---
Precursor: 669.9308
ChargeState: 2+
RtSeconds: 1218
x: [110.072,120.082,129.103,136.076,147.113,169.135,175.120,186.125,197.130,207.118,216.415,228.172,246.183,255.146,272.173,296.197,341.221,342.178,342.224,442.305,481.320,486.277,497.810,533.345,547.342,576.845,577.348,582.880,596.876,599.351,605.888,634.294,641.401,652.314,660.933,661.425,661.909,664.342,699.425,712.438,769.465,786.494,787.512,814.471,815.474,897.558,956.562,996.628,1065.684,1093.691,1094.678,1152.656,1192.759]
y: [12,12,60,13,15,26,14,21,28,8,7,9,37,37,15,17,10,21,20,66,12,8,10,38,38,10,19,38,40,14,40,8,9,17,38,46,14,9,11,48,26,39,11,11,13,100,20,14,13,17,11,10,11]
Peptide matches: {"RLSELLGKPVVK": "99%"}
Modifications: none | Formula: C61H111N17O16 | Mass error: +5.7 ppm | Explained intensity: 60% | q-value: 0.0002 | From protein: Phosphoglycerate kinase (pgk, A0A1M6C497) | Residues: 79-90 | Residues the ladder does not order: R1-E4
Explained peaks: 897.558 b8, 442.305 y4, 129.103 y1-H2O, 712.438 b6, 661.425 parent-NH3 2+, 596.876 b11 2+, 660.933 parent-H2O 2+, 547.342 b10 2+, 582.880 y11-H2O 2+, 246.183 y2, 197.130 int PV, 169.135 int PV-CO, 769.465 b7, 186.125 int GK, 1093.691 b10, 296.197 int PVV, 147.113 y1, 599.351 b5, 1065.684 a10, 1192.759 b11, 497.810 b9 2+, 228.172 y2-H2O, 486.277 b4

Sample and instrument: This one is from Desulfofundulus sp. TPOSR. Protease: trypsin. Peptides were fragmented with HCD and the spectra were recorded on Orbitrap Exploris 480.